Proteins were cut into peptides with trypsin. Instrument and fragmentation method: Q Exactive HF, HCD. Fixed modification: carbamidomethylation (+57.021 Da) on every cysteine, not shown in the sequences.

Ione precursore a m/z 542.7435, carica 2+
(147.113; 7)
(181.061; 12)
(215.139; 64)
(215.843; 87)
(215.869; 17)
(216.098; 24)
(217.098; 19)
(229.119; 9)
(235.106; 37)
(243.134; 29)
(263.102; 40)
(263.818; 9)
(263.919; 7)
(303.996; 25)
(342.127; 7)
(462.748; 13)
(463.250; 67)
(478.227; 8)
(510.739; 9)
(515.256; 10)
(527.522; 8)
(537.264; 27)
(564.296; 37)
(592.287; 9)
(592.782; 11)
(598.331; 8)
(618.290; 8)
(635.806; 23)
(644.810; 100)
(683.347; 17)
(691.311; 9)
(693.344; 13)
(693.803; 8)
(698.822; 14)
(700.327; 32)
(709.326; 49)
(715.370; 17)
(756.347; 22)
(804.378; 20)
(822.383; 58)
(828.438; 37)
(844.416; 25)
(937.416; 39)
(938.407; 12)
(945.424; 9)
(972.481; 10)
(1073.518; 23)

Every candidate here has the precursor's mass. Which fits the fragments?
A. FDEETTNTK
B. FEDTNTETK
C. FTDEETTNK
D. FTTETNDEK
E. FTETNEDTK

Selected: A, FDEETTNTK. Matching the b and y ions to the spectrum gives 7 for A, 4 for B, 4 for C, 2 for D and 2 for E.

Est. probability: 99%
Assigned peaks:
y1+	147.113
a2+	235.106
b2+	263.102
y4+	463.250
y5+	564.296
y6+	693.344
y7-H2O+	804.378
y7+	822.383
y8+	937.416